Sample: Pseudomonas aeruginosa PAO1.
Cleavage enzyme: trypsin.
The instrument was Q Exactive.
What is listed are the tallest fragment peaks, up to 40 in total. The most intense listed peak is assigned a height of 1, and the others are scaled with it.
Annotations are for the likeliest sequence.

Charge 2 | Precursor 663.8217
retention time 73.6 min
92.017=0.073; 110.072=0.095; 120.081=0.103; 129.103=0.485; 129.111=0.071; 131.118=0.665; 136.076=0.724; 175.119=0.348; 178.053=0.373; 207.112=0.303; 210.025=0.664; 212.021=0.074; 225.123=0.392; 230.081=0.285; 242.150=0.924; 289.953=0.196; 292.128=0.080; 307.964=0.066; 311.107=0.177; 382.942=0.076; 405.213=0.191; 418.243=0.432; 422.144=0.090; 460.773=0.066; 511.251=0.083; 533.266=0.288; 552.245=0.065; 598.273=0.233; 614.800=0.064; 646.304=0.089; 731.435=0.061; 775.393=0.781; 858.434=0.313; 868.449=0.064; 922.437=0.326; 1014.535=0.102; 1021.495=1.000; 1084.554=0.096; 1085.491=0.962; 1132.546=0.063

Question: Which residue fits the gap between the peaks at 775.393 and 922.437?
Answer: Subtraction gives 147.044, which matches the residue mass of methionine (M) with oxidation (147.035).

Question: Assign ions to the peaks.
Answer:
175.119 y1
418.243 y4
533.266 y5
775.393 y7
922.437 y8
1085.491 y9
242.150 b2
405.213 b3
552.245 b4
858.434 y8-CH4SO
1021.495 y9-CH4SO
598.273 y10-H2O++
225.123 b2-NH3
292.128 QY internal
311.107 YM(+15.99) internal
136.076 immonium Y

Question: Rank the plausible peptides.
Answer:
1. LQYM(+15.99)IEDSGVR (99%)

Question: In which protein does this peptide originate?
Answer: PvdL (pvdL, Q9I157), residues 2275 to 2285.

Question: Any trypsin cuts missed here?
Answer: Missed sites: 0.

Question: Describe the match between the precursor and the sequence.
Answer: Against the calculated m/z of 663.8216, the error is +0.2 ppm.

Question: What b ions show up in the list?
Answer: b2, b3 and b4.